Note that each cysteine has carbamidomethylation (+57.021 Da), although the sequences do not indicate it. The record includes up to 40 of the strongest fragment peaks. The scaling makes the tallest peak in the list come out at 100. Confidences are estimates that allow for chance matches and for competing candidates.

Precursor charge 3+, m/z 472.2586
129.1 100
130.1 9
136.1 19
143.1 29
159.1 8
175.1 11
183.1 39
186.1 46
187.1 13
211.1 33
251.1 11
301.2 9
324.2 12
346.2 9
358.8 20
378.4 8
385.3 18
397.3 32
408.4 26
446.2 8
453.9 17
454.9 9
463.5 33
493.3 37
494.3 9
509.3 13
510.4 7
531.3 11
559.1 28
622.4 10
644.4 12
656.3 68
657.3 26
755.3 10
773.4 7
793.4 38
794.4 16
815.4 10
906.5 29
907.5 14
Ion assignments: 136.1 immonium Y | 143.1 a2 | 175.1 y1 | 346.2 y3 | 378.4 b4-H2O | 397.3 y6^2 | 453.9 y7^2 | 493.3 y4 | 494.3 y4 iso1 | 509.3 b5 | 559.1 y9^2 | 622.4 b6 | 656.3 y5 | 657.3 y5 iso1 | 793.4 y6 | 794.4 y6 iso1 | 906.5 y7 | 907.5 y7 iso1
Sequences that fit:
1) (+42.01)-AGKPILHYFNGR (99%)
Formula: C66H99N19O16
Calculated mass: 1413.7517 Da
Mass error: +1.6 ppm
Matched intensity: 48%
Bonds covered: 7 of 11
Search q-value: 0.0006
Neutral mass: 1413.754 Da
Residues the ladder does not order: A1-K3, P4-I5, N10-G11

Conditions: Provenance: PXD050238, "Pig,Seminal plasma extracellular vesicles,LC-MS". This sample is of Sus scrofa domesticus origin. Conditions of this sample: strain: Yorkshire; material: seminal plasma extracellular vesicles; extract: ultracentrifugation-isolated vesicles, urea lysis, FASP trypsin digest. Proteins were cut into peptides with trypsin. Instrument = Orbitrap Fusion; fragmentation = HCD. The fragment scans are low resolution (about ±0.5 m/z).